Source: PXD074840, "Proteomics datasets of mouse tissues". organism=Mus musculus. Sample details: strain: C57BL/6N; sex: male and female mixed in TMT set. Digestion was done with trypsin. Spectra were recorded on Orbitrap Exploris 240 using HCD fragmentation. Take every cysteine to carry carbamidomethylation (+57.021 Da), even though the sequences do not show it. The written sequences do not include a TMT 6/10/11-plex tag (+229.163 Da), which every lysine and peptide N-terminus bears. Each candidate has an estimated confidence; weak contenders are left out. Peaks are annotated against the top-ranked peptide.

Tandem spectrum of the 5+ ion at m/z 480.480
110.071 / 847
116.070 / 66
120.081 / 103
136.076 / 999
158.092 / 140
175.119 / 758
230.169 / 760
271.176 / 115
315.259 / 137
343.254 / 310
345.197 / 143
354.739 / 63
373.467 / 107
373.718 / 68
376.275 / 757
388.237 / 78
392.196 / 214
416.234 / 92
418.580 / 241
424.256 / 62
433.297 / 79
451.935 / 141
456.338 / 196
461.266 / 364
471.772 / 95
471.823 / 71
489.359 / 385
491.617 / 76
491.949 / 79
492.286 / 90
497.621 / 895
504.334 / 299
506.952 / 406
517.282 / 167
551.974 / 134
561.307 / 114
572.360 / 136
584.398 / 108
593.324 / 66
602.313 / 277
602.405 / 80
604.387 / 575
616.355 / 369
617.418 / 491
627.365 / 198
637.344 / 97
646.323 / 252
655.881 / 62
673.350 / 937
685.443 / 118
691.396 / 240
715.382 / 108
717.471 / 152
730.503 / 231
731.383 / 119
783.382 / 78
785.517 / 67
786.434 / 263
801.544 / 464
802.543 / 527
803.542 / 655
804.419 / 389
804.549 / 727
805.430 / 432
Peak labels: 376.275 y1 +K, 489.359 y2 +L, 604.387 y3 +D, 717.471 y4 +I, 388.237 b2 +AS, 517.282 b3 +E, 646.323 b4 +E, 783.382 b5 +H, 392.196 b5(2+), 627.365 b7(2+) +LK, 418.580 b7(3+), 691.396 b8(2+) +Q, 461.266 b8(3+), 506.952 b9(3+) +H, 561.307 b10(3+) +Y, 637.344 b12(3+) +ID, 110.071 imm H, 136.076 imm Y, 230.169 intact tag
Top hit: ASEEHLKQHYIDLK
Estimated probability: 0.99
Modified residues: only the fixed ones
Elemental formula: C100[13C]12H179N24[15N]3O30
Theoretical neutral mass: 2397.3625 Da
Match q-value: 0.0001
Precursor neutral mass: 2397.364 Da
Order taken from the database: A1-S2, L6-K7